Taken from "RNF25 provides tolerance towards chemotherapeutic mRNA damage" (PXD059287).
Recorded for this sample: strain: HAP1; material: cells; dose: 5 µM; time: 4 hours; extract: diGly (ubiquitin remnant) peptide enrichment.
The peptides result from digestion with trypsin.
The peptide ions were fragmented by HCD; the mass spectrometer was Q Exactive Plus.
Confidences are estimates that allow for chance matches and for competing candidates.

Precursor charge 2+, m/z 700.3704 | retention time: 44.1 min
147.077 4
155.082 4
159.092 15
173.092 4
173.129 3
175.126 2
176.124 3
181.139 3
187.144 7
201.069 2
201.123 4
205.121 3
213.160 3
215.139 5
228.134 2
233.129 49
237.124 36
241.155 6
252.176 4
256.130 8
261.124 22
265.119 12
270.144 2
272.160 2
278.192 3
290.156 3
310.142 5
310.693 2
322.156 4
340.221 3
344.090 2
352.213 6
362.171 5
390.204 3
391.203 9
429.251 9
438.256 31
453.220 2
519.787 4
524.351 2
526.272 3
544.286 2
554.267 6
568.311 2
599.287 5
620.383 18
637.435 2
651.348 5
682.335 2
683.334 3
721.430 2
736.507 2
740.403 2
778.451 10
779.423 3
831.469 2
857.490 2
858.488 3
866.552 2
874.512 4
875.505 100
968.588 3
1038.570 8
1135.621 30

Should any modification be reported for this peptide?
Yes. Present: a heavy SILAC label on R12.

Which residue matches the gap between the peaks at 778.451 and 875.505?
The gap is 97.054, which matches proline (P), residue mass 97.053.

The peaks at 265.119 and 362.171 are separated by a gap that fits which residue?
Measured gap 97.052 versus residue mass 97.053: a match to proline (P).

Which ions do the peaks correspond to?
155.082 = internal-PG; 181.139 = y1; 187.144 = internal-IT-CO; 215.139 = internal-IT; 233.129 = internal-YP-CO; 237.124 = a2; 256.130 = internal-PGT; 261.124 = internal-YP; 265.119 = b2; 352.213 = y6-H2O++; 362.171 = b3; 429.251 = y8-H2O++; 438.256 = y8++; 519.787 = y9++; 568.311 = y10++; 620.383 = y5; 721.430 = y6; 778.451 = y7; 857.490 = y8-H2O; 875.505 = y8; 1038.570 = y9; 1135.621 = y10

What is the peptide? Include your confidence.
TYPYPGTPITQR[Label:13C(6)]
Chance of being right: 0.99
Next best: none

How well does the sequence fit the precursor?
+1.7 ppm, based on a calculated m/z of 700.3692.

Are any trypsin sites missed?
None.